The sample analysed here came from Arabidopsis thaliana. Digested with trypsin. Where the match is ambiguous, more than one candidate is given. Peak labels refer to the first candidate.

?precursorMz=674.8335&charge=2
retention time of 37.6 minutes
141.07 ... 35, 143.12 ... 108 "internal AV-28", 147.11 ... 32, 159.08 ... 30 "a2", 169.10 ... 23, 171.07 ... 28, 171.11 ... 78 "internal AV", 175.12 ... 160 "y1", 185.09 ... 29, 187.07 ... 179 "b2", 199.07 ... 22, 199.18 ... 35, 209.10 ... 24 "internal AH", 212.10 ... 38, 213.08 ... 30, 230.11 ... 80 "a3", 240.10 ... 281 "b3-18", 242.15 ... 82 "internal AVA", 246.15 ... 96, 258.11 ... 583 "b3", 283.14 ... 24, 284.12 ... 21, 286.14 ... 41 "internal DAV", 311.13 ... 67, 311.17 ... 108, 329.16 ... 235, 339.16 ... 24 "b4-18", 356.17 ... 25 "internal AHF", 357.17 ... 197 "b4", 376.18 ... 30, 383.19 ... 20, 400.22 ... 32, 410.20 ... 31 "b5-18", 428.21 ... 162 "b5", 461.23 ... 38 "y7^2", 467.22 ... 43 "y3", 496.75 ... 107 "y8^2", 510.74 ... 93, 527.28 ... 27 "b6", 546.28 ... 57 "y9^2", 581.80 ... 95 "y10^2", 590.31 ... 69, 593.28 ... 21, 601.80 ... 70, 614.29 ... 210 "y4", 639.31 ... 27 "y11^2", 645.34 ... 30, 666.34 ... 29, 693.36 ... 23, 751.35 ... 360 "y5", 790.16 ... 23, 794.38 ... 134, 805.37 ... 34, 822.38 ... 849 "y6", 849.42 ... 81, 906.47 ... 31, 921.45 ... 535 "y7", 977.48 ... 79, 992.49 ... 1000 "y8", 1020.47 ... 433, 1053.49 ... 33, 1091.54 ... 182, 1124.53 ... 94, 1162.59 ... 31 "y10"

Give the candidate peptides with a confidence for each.
ADAVAVAHFYER
How sure: confident, 99%
Close rivals: none in contention

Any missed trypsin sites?
Missed sites: 0.

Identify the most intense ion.
m/z 992.49: y8, the last 8 residues (AVAHFYER), charge 1+.

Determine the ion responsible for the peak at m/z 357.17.
m/z 357.17 represents b4, namely the first 4 residues (ADAV), charge 1+.